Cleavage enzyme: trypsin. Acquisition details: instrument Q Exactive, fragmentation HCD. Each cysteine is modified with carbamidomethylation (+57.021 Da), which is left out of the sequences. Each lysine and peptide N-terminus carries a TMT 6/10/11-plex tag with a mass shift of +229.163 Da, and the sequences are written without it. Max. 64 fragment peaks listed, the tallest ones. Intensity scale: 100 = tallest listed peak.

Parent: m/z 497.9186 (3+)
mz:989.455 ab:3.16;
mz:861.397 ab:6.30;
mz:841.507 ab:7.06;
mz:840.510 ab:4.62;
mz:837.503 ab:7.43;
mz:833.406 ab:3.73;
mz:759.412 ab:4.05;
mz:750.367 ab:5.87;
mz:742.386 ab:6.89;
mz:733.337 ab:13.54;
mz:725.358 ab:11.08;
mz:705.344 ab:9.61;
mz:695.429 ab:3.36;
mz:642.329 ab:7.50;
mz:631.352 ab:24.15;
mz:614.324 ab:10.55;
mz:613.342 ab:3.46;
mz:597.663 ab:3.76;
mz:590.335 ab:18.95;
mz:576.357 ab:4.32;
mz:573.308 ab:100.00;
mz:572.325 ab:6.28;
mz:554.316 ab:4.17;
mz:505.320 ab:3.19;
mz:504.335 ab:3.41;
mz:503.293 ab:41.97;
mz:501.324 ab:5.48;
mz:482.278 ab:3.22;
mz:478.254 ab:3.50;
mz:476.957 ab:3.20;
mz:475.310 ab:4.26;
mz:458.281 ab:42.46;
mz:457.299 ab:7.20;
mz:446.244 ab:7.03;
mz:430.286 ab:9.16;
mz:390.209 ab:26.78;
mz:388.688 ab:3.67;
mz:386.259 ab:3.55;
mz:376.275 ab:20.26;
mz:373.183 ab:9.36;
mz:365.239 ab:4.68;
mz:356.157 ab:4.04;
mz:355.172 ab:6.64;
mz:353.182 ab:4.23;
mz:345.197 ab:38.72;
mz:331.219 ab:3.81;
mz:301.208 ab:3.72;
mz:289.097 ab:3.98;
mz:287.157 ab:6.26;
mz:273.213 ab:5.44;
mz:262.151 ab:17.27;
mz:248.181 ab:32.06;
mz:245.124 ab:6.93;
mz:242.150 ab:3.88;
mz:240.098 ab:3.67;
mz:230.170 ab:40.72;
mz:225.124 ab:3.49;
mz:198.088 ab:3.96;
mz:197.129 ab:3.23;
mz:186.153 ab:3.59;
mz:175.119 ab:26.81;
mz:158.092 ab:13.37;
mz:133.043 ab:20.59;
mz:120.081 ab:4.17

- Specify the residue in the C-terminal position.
  Residue: arginine (R).

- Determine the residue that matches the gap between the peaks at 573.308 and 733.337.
  For a gap of 160.029, the match is cysteine (C) with carbamidomethylation, with residue mass 160.031.

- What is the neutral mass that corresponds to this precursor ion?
  The calculation (m/z − 1.00728) × 3 returns 1490.734 Da.

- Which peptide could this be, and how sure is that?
  DLDCQQLQSR
Match probability: 0.99

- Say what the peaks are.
  m/z 133.043: immonium C(cam)
m/z 158.092: y1-17
m/z 175.119: y1
m/z 230.170: cleaved tag
m/z 242.150: int. QL
m/z 245.124: y2-17
m/z 262.151: y2
m/z 289.097: int. CQ
m/z 345.197: b1
m/z 373.183: y3-17
m/z 390.209: y3
m/z 430.286: a2
m/z 458.281: b2
m/z 503.293: y4
m/z 573.308: b3
m/z 613.342: y5-18
m/z 614.324: y5-17
m/z 631.352: y5
m/z 705.344: a4
m/z 733.337: b4
m/z 742.386: y6-17
m/z 759.412: y6
m/z 833.406: a5
m/z 861.397: b5
m/z 989.455: b6

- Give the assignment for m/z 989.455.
  The signal at m/z 989.455 corresponds to b6, namely the first 6 residues (DLDCQQ), charge 1+.

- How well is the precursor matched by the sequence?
  Error -0.7 ppm vs. calculated m/z 497.9190.

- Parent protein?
  Early endosome antigen 1 (EEA1, Q15075), residues 343 to 352.

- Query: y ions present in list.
  y1, y2, y3, y4, y5 and y6.